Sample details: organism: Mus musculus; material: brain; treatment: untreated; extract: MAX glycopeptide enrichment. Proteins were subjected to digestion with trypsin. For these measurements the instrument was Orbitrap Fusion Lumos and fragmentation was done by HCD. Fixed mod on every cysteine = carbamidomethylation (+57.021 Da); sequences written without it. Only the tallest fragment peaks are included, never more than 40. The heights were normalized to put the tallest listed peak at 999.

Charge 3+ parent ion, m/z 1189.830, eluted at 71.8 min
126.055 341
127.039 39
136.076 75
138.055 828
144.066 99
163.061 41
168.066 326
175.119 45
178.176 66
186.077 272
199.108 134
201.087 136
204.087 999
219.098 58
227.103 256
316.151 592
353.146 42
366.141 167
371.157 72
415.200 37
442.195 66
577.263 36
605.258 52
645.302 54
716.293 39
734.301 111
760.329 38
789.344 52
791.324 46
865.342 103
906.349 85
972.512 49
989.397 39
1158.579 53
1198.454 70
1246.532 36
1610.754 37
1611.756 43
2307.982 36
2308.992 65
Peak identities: none
Proposed peptide: no reliable match